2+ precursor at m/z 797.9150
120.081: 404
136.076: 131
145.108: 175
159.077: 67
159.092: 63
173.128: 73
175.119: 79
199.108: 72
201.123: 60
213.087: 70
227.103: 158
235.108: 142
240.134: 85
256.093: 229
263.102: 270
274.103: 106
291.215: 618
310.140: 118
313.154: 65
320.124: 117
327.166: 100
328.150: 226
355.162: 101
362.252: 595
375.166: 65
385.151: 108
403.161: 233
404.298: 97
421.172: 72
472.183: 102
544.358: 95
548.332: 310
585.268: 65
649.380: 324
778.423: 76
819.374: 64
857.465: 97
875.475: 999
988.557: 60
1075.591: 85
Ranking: {"FDGTVSIPETWAK[+144.1021]": "99%"}
Mods: an iTRAQ 4-plex tag on K13; Precursor error: -0.4 ppm; Explained intensity: 83%; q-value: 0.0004; Taxon: Mus musculus
Peak annotations: 291.215 = y1, 362.252 = y2, 548.332 = y3, 649.380 = y4, 778.423 = y5, 875.475 = y6, 988.557 = y7, 1075.591 = y8, 263.102 = b2, 320.124 = b3, 421.172 = b4, 857.465 = y6-H2O, 403.161 = b4-H2O, 235.108 = a2, 159.077 = internal GT, 173.128 = internal TV-CO, 199.108 = internal PE-CO, 201.123 = internal TV, 227.103 = internal PE, 256.093 = internal DGT-H2O, 274.103 = internal DGT, 310.140 = internal PET-H2O, 328.150 = internal PET, 585.268 = internal PETWA, 120.081 = imm. F, 159.092 = imm. W, 145.108 = cleaved tag

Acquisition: Material from Mus musculus was analysed. Sample details: material: sperm; itraq mix: Cmtm4 knockout and wild type. Digestion of the proteins employed trypsin. The instrument in this experiment was Q Exactive.